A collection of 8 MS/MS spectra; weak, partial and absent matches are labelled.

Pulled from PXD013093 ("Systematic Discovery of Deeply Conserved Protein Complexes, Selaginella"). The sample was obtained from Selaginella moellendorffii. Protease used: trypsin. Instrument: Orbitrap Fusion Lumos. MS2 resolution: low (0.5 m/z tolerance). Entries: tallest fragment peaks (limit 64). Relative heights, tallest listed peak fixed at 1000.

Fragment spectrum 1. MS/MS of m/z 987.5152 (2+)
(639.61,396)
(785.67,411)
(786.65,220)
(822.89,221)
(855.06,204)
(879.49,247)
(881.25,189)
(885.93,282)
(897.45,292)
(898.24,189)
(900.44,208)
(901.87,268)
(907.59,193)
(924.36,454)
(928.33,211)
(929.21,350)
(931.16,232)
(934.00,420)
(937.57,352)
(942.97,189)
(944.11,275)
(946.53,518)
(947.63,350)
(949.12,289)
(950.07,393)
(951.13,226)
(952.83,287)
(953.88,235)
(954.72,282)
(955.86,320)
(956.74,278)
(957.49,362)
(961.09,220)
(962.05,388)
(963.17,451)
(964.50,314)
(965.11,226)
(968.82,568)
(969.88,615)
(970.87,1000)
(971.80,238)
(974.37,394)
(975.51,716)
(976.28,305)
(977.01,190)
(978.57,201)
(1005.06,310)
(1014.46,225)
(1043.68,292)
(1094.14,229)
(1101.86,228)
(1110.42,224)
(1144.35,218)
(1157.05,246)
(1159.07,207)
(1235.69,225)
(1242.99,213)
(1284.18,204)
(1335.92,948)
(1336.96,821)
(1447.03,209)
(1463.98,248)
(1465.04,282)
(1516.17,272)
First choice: GQVLIQPSFGGESLTPSEK (tentative)
Peak labels:
(639.61,396) "b6"
(785.67,411) "none"
(786.65,220) "none"
(822.89,221) "none"
(855.06,204) "none"
(879.49,247) "none"
(881.25,189) "none"
(885.93,282) "none"
(897.45,292) "none"
(898.24,189) "none"
(900.44,208) "none"
(901.87,268) "none"
(907.59,193) "none"
(924.36,454) "none"
(928.33,211) "none"
(929.21,350) "none"
(931.16,232) "none"
(934.00,420) "none"
(937.57,352) "none"
(942.97,189) "none"
(944.11,275) "none"
(946.53,518) "none"
(947.63,350) "y9"
(949.12,289) "none"
(950.07,393) "none"
(951.13,226) "none"
(952.83,287) "b9-H2O"
(953.88,235) "none"
(954.72,282) "none"
(955.86,320) "none"
(956.74,278) "none"
(957.49,362) "none"
(961.09,220) "none"
(962.05,388) "none"
(963.17,451) "none"
(964.50,314) "none"
(965.11,226) "none"
(968.82,568) "none"
(969.88,615) "none"
(970.87,1000) "b9"
(971.80,238) "b9 13C"
(974.37,394) "none"
(975.51,716) "none"
(976.28,305) "none"
(977.01,190) "none"
(978.57,201) "precursor-H2O^2"
(1005.06,310) "none"
(1014.46,225) "none"
(1043.68,292) "none"
(1094.14,229) "none"
(1101.86,228) "none"
(1110.42,224) "none"
(1144.35,218) "none"
(1157.05,246) "none"
(1159.07,207) "none"
(1235.69,225) "none"
(1242.99,213) "none"
(1284.18,204) "none"
(1335.92,948) "y13"
(1336.96,821) "y13 13C"
(1447.03,209) "none"
(1463.98,248) "y14"
(1465.04,282) "y14 13C"
(1516.17,272) "none"

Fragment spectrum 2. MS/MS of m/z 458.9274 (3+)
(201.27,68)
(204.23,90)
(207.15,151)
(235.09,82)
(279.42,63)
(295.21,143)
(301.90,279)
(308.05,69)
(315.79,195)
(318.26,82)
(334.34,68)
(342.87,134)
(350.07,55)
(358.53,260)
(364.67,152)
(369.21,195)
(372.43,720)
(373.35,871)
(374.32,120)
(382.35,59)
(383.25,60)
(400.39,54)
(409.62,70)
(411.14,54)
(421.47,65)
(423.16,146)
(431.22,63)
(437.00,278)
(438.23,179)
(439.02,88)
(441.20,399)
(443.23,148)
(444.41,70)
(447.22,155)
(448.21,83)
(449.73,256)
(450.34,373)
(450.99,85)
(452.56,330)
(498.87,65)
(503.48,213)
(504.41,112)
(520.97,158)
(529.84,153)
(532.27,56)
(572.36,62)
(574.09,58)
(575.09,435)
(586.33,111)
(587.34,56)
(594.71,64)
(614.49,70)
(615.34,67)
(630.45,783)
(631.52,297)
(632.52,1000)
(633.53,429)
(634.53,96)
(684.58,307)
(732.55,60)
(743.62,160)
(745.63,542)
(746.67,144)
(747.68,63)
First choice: TKDWVIESVLGK (fairly confident)
Peak labels:
(201.27,68) "none"
(204.23,90) "y2"
(207.15,151) "none"
(235.09,82) "none"
(279.42,63) "none"
(295.21,143) "none"
(301.90,279) "none"
(308.05,69) "none"
(315.79,195) "b5^2"
(318.26,82) "none"
(334.34,68) "none"
(342.87,134) "none"
(350.07,55) "none"
(358.53,260) "none"
(364.67,152) "none"
(369.21,195) "none"
(372.43,720) "b6^2"
(373.35,871) "y7^2"
(374.32,120) "none"
(382.35,59) "none"
(383.25,60) "none"
(400.39,54) "none"
(409.62,70) "none"
(411.14,54) "none"
(421.47,65) "none"
(423.16,146) "y8^2"
(431.22,63) "none"
(437.00,278) "b7^2"
(438.23,179) "none"
(439.02,88) "none"
(441.20,399) "none"
(443.23,148) "none"
(444.41,70) "none"
(447.22,155) "none"
(448.21,83) "none"
(449.73,256) "none"
(450.34,373) "none"
(450.99,85) "none"
(452.56,330) "none"
(498.87,65) "none"
(503.48,213) "y5"
(504.41,112) "none"
(520.97,158) "b9-H2O^2"
(529.84,153) "b9^2"
(532.27,56) "none"
(572.36,62) "none"
(574.09,58) "none"
(575.09,435) "none"
(586.33,111) "none"
(587.34,56) "none"
(594.71,64) "none"
(614.49,70) "none"
(615.34,67) "none"
(630.45,783) "b5"
(631.52,297) "b5 13C"
(632.52,1000) "y6"
(633.53,429) "y6 13C"
(634.53,96) "none"
(684.58,307) "none"
(732.55,60) "none"
(743.62,160) "b6"
(745.63,542) "y7"
(746.67,144) "y7 13C"
(747.68,63) "none"

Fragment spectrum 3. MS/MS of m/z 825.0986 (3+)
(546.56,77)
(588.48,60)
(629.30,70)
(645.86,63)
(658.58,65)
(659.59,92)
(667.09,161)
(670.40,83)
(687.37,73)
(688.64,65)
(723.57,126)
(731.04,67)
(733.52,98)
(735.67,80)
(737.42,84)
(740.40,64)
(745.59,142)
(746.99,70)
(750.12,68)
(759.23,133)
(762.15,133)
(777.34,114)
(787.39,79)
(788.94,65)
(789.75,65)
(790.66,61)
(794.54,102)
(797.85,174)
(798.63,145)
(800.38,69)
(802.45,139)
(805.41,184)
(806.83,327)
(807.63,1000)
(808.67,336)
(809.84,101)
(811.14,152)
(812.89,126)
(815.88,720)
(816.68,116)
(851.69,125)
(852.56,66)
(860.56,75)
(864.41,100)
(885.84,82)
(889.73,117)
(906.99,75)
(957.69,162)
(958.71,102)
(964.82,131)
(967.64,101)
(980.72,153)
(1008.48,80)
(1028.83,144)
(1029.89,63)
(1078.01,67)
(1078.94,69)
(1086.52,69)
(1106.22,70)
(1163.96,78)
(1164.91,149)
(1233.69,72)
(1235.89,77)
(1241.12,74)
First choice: TNDLAGDGTTTSVVLAQGLINEGVK (fairly confident)
Peak labels:
(546.56,77) "none"
(588.48,60) "none"
(629.30,70) "none"
(645.86,63) "none"
(658.58,65) "none"
(659.59,92) "none"
(667.09,161) "b14^2"
(670.40,83) "y13^2 or b7-NH3"
(687.37,73) "b7"
(688.64,65) "none"
(723.57,126) "b15^2"
(731.04,67) "none"
(733.52,98) "none"
(735.67,80) "none"
(737.42,84) "none"
(740.40,64) "none"
(745.59,142) "none"
(746.99,70) "none"
(750.12,68) "none"
(759.23,133) "b16^2"
(762.15,133) "none"
(777.34,114) "none"
(787.39,79) "none"
(788.94,65) "none"
(789.75,65) "none"
(790.66,61) "none"
(794.54,102) "none"
(797.85,174) "none"
(798.63,145) "none"
(800.38,69) "none"
(802.45,139) "none"
(805.41,184) "none"
(806.83,327) "none"
(807.63,1000) "none"
(808.67,336) "none"
(809.84,101) "none"
(811.14,152) "none"
(812.89,126) "none"
(815.88,720) "none"
(816.68,116) "none"
(851.69,125) "b18^2"
(852.56,66) "none"
(860.56,75) "none"
(864.41,100) "none"
(885.84,82) "none"
(889.73,117) "none"
(906.99,75) "none"
(957.69,162) "y9"
(958.71,102) "y9 13C"
(964.82,131) "b20^2"
(967.64,101) "none"
(980.72,153) "none"
(1008.48,80) "none"
(1028.83,144) "none"
(1029.89,63) "none"
(1078.01,67) "none"
(1078.94,69) "none"
(1086.52,69) "none"
(1106.22,70) "none"
(1163.96,78) "none"
(1164.91,149) "none"
(1233.69,72) "b13"
(1235.89,77) "none"
(1241.12,74) "none"

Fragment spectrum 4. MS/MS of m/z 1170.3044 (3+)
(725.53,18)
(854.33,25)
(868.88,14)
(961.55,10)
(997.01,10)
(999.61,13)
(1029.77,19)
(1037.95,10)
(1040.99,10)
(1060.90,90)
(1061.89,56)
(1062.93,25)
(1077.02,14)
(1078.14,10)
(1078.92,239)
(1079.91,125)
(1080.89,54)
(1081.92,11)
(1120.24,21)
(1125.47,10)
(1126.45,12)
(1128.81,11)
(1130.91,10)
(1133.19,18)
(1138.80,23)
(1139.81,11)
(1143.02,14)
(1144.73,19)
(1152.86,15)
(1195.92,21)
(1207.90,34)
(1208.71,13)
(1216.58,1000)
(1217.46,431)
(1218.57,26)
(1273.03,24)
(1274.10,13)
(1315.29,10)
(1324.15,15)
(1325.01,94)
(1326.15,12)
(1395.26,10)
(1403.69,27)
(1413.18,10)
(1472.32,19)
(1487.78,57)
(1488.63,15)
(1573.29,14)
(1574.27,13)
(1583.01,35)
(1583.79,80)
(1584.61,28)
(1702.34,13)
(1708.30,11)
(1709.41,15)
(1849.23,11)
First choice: VGLVAPIDVTIPPGSTGLDPSQTSFFQVLNIPTK (tentative)
Peak labels:
(725.53,18) "none"
(854.33,25) "y15^2"
(868.88,14) "none"
(961.55,10) "none"
(997.01,10) "none"
(999.61,13) "none"
(1029.77,19) "none"
(1037.95,10) "none"
(1040.99,10) "none"
(1060.90,90) "none"
(1061.89,56) "none"
(1062.93,25) "none"
(1077.02,14) "none"
(1078.14,10) "none"
(1078.92,239) "b11"
(1079.91,125) "b11 13C"
(1080.89,54) "none"
(1081.92,11) "none"
(1120.24,21) "none"
(1125.47,10) "none"
(1126.45,12) "none"
(1128.81,11) "none"
(1130.91,10) "none"
(1133.19,18) "none"
(1138.80,23) "none"
(1139.81,11) "none"
(1143.02,14) "none"
(1144.73,19) "none"
(1152.86,15) "none"
(1195.92,21) "none"
(1207.90,34) "none"
(1208.71,13) "none"
(1216.58,1000) "y23^2 or b25-H2O^2"
(1217.46,431) "none"
(1218.57,26) "none"
(1273.03,24) "none"
(1274.10,13) "none"
(1315.29,10) "none"
(1324.15,15) "none"
(1325.01,94) "none"
(1326.15,12) "none"
(1395.26,10) "none"
(1403.69,27) "b28-H2O^2"
(1413.18,10) "none"
(1472.32,19) "none"
(1487.78,57) "none"
(1488.63,15) "none"
(1573.29,14) "none"
(1574.27,13) "none"
(1583.01,35) "b31^2"
(1583.79,80) "none"
(1584.61,28) "none"
(1702.34,13) "none"
(1708.30,11) "none"
(1709.41,15) "none"
(1849.23,11) "none"

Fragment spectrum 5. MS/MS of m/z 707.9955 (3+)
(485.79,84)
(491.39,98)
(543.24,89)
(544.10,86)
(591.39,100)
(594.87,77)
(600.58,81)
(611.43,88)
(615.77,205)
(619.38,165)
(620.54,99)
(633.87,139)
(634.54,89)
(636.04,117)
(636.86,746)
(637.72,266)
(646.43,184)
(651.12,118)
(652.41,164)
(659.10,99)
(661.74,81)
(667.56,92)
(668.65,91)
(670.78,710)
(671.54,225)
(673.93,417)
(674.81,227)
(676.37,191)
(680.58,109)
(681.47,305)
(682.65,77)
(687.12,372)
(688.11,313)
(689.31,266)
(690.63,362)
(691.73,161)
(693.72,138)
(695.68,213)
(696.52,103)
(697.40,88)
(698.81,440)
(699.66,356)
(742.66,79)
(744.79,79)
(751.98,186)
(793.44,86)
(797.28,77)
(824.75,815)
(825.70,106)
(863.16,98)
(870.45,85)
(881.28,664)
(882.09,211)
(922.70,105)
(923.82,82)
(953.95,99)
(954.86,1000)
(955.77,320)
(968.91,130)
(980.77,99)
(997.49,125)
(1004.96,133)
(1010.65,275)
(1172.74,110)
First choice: LTM[Oxidation]IM[Oxidation]DDADAYKDEFLAK (fairly confident)
Peak labels:
(485.79,84) "none"
(491.39,98) "none"
(543.24,89) "none"
(544.10,86) "none"
(591.39,100) "none"
(594.87,77) "none"
(600.58,81) "y10^2"
(611.43,88) "none"
(615.77,205) "none"
(619.38,165) "none"
(620.54,99) "none"
(633.87,139) "none"
(634.54,89) "none"
(636.04,117) "y11^2"
(636.86,746) "b11^2 or y16^3"
(637.72,266) "none"
(646.43,184) "none"
(651.12,118) "none"
(652.41,164) "none"
(659.10,99) "none"
(661.74,81) "none"
(667.56,92) "none"
(668.65,91) "none"
(670.78,710) "none"
(671.54,225) "none"
(673.93,417) "none"
(674.81,227) "none"
(676.37,191) "none"
(680.58,109) "none"
(681.47,305) "none"
(682.65,77) "none"
(687.12,372) "none"
(688.11,313) "none"
(689.31,266) "none"
(690.63,362) "none"
(691.73,161) "none"
(693.72,138) "y12^2"
(695.68,213) "none"
(696.52,103) "none"
(697.40,88) "none"
(698.81,440) "none"
(699.66,356) "none"
(742.66,79) "y13-NH3^2"
(744.79,79) "none"
(751.98,186) "none"
(793.44,86) "none"
(797.28,77) "none"
(824.75,815) "y14^2"
(825.70,106) "none"
(863.16,98) "none"
(870.45,85) "none"
(881.28,664) "y15^2"
(882.09,211) "none"
(922.70,105) "none"
(923.82,82) "none"
(953.95,99) "none"
(954.86,1000) "y16^2"
(955.77,320) "none"
(968.91,130) "none"
(980.77,99) "none"
(997.49,125) "none"
(1004.96,133) "y17^2"
(1010.65,275) "none"
(1172.74,110) "none"

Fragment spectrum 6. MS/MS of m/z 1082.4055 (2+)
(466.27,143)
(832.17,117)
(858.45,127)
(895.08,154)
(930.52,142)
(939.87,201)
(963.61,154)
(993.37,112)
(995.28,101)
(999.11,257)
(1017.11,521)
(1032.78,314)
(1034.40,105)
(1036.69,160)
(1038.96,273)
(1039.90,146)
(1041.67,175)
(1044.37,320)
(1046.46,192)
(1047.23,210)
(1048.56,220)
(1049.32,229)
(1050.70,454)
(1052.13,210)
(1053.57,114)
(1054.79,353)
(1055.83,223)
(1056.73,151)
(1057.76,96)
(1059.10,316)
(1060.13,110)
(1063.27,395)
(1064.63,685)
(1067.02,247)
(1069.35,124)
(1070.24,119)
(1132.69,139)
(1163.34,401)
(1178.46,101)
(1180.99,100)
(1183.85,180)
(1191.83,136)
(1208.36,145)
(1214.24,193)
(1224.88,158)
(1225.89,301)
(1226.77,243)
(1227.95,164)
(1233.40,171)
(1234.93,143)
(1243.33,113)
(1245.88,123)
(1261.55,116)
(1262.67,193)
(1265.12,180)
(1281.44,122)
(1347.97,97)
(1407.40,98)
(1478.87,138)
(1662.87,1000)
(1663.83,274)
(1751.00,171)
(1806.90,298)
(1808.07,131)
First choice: TGGAAGSPSSEDDDSDDDHSEL (fairly confident)
Peak labels:
(466.27,143) "none"
(832.17,117) "y15^2"
(858.45,127) "none"
(895.08,154) "none"
(930.52,142) "none"
(939.87,201) "none"
(963.61,154) "none"
(993.37,112) "none"
(995.28,101) "none"
(999.11,257) "none"
(1017.11,521) "b21^2"
(1032.78,314) "y9"
(1034.40,105) "none"
(1036.69,160) "none"
(1038.96,273) "none"
(1039.90,146) "none"
(1041.67,175) "none"
(1044.37,320) "none"
(1046.46,192) "none"
(1047.23,210) "none"
(1048.56,220) "none"
(1049.32,229) "none"
(1050.70,454) "none"
(1052.13,210) "none"
(1053.57,114) "none"
(1054.79,353) "none"
(1055.83,223) "none"
(1056.73,151) "none"
(1057.76,96) "none"
(1059.10,316) "none"
(1060.13,110) "none"
(1063.27,395) "none"
(1064.63,685) "none"
(1067.02,247) "none"
(1069.35,124) "none"
(1070.24,119) "none"
(1132.69,139) "b13"
(1163.34,401) "none"
(1178.46,101) "none"
(1180.99,100) "none"
(1183.85,180) "none"
(1191.83,136) "none"
(1208.36,145) "none"
(1214.24,193) "none"
(1224.88,158) "none"
(1225.89,301) "none"
(1226.77,243) "none"
(1227.95,164) "none"
(1233.40,171) "none"
(1234.93,143) "none"
(1243.33,113) "none"
(1245.88,123) "none"
(1261.55,116) "none"
(1262.67,193) "y11"
(1265.12,180) "none"
(1281.44,122) "none"
(1347.97,97) "none"
(1407.40,98) "none"
(1478.87,138) "y13"
(1662.87,1000) "y15"
(1663.83,274) "y15 13C"
(1751.00,171) "none"
(1806.90,298) "y17"
(1808.07,131) "y17 13C"

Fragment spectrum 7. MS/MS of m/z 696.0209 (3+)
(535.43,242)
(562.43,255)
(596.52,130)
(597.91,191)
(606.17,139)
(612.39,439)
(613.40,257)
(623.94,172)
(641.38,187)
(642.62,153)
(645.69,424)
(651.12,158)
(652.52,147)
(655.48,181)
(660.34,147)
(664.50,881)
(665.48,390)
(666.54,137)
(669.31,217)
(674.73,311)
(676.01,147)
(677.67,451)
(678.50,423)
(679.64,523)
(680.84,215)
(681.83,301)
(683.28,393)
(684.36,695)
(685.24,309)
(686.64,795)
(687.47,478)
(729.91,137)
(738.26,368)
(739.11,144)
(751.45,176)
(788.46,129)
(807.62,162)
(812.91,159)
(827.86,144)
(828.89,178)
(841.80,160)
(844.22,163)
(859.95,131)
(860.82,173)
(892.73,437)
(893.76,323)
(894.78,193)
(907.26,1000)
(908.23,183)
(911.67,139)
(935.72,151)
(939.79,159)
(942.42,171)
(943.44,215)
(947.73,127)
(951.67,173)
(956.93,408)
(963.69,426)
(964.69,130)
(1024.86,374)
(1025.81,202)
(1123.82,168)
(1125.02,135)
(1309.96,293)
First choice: IAIEGQPDSIVADIENM[Oxidation]VR (confident)
Peak labels:
(535.43,242) "y4"
(562.43,255) "b11^2"
(596.52,130) "none"
(597.91,191) "none"
(606.17,139) "none"
(612.39,439) "b6"
(613.40,257) "none"
(623.94,172) "none"
(641.38,187) "none"
(642.62,153) "none"
(645.69,424) "none"
(651.12,158) "none"
(652.52,147) "none"
(655.48,181) "b13^2"
(660.34,147) "none"
(664.50,881) "y5"
(665.48,390) "y5 13C"
(666.54,137) "none"
(669.31,217) "none"
(674.73,311) "none"
(676.01,147) "none"
(677.67,451) "none"
(678.50,423) "none"
(679.64,523) "none"
(680.84,215) "none"
(681.83,301) "none"
(683.28,393) "none"
(684.36,695) "none"
(685.24,309) "none"
(686.64,795) "none"
(687.47,478) "none"
(729.91,137) "none"
(738.26,368) "y13^2"
(739.11,144) "none"
(751.45,176) "none"
(788.46,129) "none"
(807.62,162) "b8-NH3"
(812.91,159) "none"
(827.86,144) "none"
(828.89,178) "none"
(841.80,160) "none"
(844.22,163) "none"
(859.95,131) "none"
(860.82,173) "none"
(892.73,437) "y7"
(893.76,323) "none"
(894.78,193) "none"
(907.26,1000) "b17^2"
(908.23,183) "none"
(911.67,139) "b9"
(935.72,151) "none"
(939.79,159) "none"
(942.42,171) "none"
(943.44,215) "none"
(947.73,127) "none"
(951.67,173) "y17^2"
(956.93,408) "b18^2"
(963.69,426) "y8"
(964.69,130) "y8 13C"
(1024.86,374) "b10"
(1025.81,202) "b10 13C"
(1123.82,168) "b11"
(1125.02,135) "b11 13C"
(1309.96,293) "b13"

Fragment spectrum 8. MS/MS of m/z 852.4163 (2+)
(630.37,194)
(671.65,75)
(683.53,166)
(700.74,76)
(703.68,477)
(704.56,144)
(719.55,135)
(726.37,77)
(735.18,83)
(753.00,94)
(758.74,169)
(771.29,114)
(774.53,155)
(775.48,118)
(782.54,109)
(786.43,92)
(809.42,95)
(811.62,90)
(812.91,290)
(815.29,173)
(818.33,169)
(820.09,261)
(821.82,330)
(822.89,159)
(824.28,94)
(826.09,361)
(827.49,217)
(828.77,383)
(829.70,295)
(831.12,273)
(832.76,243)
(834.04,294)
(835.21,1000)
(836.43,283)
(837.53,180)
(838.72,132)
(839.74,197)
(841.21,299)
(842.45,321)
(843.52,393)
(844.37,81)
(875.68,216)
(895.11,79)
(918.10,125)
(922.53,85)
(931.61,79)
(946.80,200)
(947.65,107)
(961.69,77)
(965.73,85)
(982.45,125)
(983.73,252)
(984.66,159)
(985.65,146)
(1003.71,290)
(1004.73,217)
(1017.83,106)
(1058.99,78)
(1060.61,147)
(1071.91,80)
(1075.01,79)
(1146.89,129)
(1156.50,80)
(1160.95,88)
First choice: TVESAAAAGATAGANGEGAK (fairly confident)
Peak labels:
(630.37,194) "b7"
(671.65,75) "none"
(683.53,166) "b8-H2O"
(700.74,76) "none"
(703.68,477) "y8"
(704.56,144) "y8 13C"
(719.55,135) "none"
(726.37,77) "none"
(735.18,83) "none"
(753.00,94) "none"
(758.74,169) "b9"
(771.29,114) "none"
(774.53,155) "y9"
(775.48,118) "none"
(782.54,109) "none"
(786.43,92) "none"
(809.42,95) "none"
(811.62,90) "b10-H2O"
(812.91,290) "none"
(815.29,173) "none"
(818.33,169) "none"
(820.09,261) "none"
(821.82,330) "none"
(822.89,159) "none"
(824.28,94) "none"
(826.09,361) "none"
(827.49,217) "none"
(828.77,383) "none"
(829.70,295) "none"
(831.12,273) "none"
(832.76,243) "none"
(834.04,294) "none"
(835.21,1000) "none"
(836.43,283) "none"
(837.53,180) "none"
(838.72,132) "none"
(839.74,197) "none"
(841.21,299) "none"
(842.45,321) "none"
(843.52,393) "precursor-H2O^2"
(844.37,81) "none"
(875.68,216) "y10"
(895.11,79) "none"
(918.10,125) "none"
(922.53,85) "none"
(931.61,79) "none"
(946.80,200) "y11"
(947.65,107) "y11 13C"
(961.69,77) "none"
(965.73,85) "none"
(982.45,125) "none"
(983.73,252) "b12-H2O"
(984.66,159) "b12-H2O 13C"
(985.65,146) "none"
(1003.71,290) "y12"
(1004.73,217) "y12 13C"
(1017.83,106) "none"
(1058.99,78) "b13"
(1060.61,147) "none"
(1071.91,80) "none"
(1075.01,79) "none"
(1146.89,129) "none"
(1156.50,80) "none"
(1160.95,88) "none"